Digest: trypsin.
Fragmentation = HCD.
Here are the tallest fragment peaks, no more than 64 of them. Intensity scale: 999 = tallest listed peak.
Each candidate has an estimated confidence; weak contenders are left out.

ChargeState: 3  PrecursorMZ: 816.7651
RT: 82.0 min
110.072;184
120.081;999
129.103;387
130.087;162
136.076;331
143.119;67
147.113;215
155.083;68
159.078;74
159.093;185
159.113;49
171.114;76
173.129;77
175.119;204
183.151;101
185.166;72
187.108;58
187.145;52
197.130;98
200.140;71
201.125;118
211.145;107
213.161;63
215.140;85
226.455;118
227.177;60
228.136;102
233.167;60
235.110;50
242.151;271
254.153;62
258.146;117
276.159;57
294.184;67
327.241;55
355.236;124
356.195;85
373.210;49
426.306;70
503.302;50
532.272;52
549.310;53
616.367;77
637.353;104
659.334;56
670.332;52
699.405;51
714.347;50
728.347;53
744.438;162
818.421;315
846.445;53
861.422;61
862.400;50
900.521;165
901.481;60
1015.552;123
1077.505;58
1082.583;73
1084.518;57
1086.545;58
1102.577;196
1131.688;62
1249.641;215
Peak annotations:
| m/z | ion |
|---|---|
| 147.11 | y1 |
| 276.16 | y2 |
| 616.37 | y5 |
| 744.44 | y6 |
| 900.52 | y8 |
| 1015.55 | y9 |
| 1102.58 | y10 |
| 1249.64 | y11 |
| 242.15 | b3 |
| 355.24 | b4 |
| 129.10 | y1-H2O |
| 130.09 | y1-NH3 |
| 258.15 | y2-H2O |
| 1082.58 | b13-H2O |
| 327.24 | a4 |
| 228.14 | internal GGL |
| 356.20 | internal QNL |
| 120.08 | imm F |
Leading candidate: AGILVGSGMGGLSVFSDGVQNLIEK
Assignment confidence: 90%
Modified residues: none
Chemical formula: C107H178N28O35S
Theoretical neutral mass: 2447.2730 Da
Explained intensity: 47%
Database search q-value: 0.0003